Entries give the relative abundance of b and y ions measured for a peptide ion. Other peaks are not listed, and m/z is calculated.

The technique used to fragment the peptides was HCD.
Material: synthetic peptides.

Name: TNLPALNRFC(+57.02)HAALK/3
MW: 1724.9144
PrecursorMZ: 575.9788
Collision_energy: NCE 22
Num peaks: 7
216.098 30 b2
329.182 12 b3
615.332 1 y10^2
650.851 6 y11^2
699.377 100 y12^2
755.919 22 y13^2
812.941 2 y14^2

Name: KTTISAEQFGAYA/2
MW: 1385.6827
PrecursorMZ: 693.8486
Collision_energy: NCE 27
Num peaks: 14
253.118 91 y2
324.155 3 y3
381.177 4 y4
444.282 10 b4
503.764 5 b9^2
528.245 7 y5
532.275 20 b10^2
567.793 15 b11^2
602.351 6 b6
731.393 10 b7
859.452 19 b8
1006.520 13 b9
1063.542 16 b10
1134.579 100 b11

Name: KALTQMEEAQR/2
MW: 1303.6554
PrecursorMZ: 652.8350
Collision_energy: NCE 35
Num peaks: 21
175.119 28 y1
200.139 23 b2
303.178 8 y2
313.223 27 b3
374.215 29 y3
414.271 9 b4
446.203 1 y7^2
496.727 2 y8^2
503.257 27 y4
542.330 5 b5
553.269 1 y9^2
632.300 34 y5
673.370 3 b6
763.340 63 y6
802.413 3 b7
891.399 55 y7
931.455 4 b8
992.447 100 y8
1105.531 68 y9
1130.551 1 b10
1176.568 62 y10

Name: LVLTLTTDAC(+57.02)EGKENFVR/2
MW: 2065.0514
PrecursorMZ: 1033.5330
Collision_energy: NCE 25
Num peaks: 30
175.119 26 y1
213.160 37 b2
274.187 7 y2
326.244 13 b3
421.256 9 y3
427.292 25 b4
535.299 20 y4
540.376 22 b5
641.423 12 b6
664.341 25 y5
763.849 27 y13^2
792.436 8 y6
820.391 33 y14^2
849.458 20 y7
857.498 13 b8
870.915 67 y15^2
927.457 100 y16^2
928.535 7 b9
976.991 14 y17^2
978.500 16 y8
1138.531 30 y9
1209.568 56 y10
1324.595 38 y11
1402.725 7 b13
1425.643 44 y12
1526.690 88 y13
1531.767 10 b14
1639.774 28 y14
1740.822 13 y15
1891.947 7 b17

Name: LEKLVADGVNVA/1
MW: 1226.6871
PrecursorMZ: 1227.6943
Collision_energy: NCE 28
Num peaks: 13
303.166 4 y3
371.229 14 b3
484.313 34 b4
583.381 53 b5
645.320 12 y7
654.419 52 b6
769.445 74 b7
826.467 23 b8
857.473 4 y9
925.535 83 b9
985.568 14 y10
1039.578 56 b10
1138.647 100 b11

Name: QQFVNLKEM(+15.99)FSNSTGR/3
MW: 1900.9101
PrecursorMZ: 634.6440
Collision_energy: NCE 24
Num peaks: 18
257.124 14 b2
333.188 2 y3
384.685 2 y7^2
404.193 4 b3
420.220 8 y4
534.263 20 y5
586.772 24 y10^2
617.304 8 b5
621.295 20 y6
643.314 28 y11^2
700.335 100 y12^2
741.856 4 b12^2
749.870 42 y13^2
768.363 10 y7
823.404 56 y14^2
887.433 4 y15^2
915.399 4 y8
1044.442 4 y9

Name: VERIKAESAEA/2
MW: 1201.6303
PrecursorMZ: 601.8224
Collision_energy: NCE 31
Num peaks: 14
219.098 14 y2
229.118 8 b2
385.219 10 b3
413.743 9 b7^2
457.259 18 b8^2
487.767 13 y9^2
492.777 44 b9^2
498.303 12 b4
557.299 100 b10^2
626.398 22 b5
697.436 14 b6
826.478 32 b7
913.510 19 b8
984.547 32 b9

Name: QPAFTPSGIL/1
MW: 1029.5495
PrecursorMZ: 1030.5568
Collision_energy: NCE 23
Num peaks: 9
226.119 2 b2
444.224 5 b4
486.292 100 y5
545.272 39 b5
587.340 25 y6
734.408 11 y7
805.445 3 y8
899.462 45 b9
902.498 5 y9

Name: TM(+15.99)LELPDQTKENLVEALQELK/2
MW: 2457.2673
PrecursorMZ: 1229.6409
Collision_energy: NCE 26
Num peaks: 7
249.090 33 b2
491.217 100 b4
604.301 100 b5
701.419 33 y6
830.462 33 y7
927.994 100 y16^2
984.536 67 y17^2

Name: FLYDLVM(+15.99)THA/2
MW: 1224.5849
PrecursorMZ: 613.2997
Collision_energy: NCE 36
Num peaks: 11
227.114 100 y2
261.160 64 b2
328.162 57 y3
424.223 3 b3
475.197 55 y4
539.250 4 b4
574.265 40 y5
687.349 31 y6
802.376 39 y7
965.440 45 y8
1078.524 4 y9